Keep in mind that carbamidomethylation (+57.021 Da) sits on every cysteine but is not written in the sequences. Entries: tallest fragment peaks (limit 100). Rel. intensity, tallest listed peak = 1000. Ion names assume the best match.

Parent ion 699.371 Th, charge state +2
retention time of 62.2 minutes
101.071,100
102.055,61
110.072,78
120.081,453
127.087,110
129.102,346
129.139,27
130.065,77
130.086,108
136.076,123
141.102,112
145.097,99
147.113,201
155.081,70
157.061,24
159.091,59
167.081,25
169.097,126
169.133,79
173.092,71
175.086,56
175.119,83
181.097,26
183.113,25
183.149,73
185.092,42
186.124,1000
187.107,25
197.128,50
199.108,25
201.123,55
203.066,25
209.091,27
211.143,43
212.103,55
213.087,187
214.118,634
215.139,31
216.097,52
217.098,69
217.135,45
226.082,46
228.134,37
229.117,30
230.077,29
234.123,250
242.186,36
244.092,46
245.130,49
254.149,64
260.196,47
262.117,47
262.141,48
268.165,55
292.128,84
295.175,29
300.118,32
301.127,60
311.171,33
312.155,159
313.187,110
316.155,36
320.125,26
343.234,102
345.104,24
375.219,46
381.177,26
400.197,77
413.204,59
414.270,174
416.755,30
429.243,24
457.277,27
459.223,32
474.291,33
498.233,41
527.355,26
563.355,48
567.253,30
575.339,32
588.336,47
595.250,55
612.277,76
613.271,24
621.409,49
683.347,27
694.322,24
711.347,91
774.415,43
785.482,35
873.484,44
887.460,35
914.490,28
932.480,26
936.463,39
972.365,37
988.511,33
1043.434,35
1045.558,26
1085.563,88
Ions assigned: y1 +K at 147.113 | y2 +D at 262.141 | y3 +L at 375.219 | y4 +V at 474.291 | y5 +N at 588.336 | y6 +W at 774.415 | y7 +V at 873.484 | y8 +D at 988.511 | y9 +P at 1085.563 | b2 +NV at 214.118 | b3 +V at 313.187 | y1-H2O at 129.102 | y1-NH3 at 130.086 | b3-H2O at 295.175 | a2 at 186.124 | internal VPD at 312.155 | internal VWN at 400.197 | internal PDVW at 498.233 | internal PDVWN at 612.277 | internal PDVWNV at 711.347 | imm. W at 159.091
Sequence: NVVPDVWNVLDK
Confidence: highly likely
Competing matches: none
Mods: none; Elemental formula: C64H100N16O19; Calculated monoisotopic mass: 1396.7351 Da; Share of listed intensity explained: 41%; Bond coverage: 10 of 11; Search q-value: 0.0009; Residues the ladder does not order: N1-V2

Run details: The proteins had been digested by trypsin. Fragmented using HCD.